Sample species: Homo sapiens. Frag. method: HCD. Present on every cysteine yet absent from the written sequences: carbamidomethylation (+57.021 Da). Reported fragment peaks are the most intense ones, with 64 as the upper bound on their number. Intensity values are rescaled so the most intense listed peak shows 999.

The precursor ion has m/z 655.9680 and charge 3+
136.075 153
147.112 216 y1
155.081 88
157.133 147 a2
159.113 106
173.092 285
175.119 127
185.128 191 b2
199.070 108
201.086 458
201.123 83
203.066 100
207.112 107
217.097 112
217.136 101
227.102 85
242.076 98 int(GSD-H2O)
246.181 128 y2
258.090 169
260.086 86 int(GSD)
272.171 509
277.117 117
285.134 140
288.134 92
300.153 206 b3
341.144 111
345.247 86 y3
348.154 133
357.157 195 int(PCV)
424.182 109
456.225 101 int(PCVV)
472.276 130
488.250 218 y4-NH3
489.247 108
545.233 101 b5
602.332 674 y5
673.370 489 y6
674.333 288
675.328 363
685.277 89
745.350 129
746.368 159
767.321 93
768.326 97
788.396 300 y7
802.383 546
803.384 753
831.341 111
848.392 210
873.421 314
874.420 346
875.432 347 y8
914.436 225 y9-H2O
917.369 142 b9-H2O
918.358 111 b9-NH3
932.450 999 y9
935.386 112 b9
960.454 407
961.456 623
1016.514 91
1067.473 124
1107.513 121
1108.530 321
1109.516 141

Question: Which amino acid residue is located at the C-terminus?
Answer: Lysine (K).

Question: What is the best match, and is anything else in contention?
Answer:
#1 LADMNSSESVGSDAPCVVK (0.99)

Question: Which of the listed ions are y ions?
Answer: y1, y2, y3, y5, y6, y7, y8 and y9.

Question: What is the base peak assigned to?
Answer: Peak m/z 932.450 -> y9: the last 9 residues (GSDAPCVVK), charge 1+.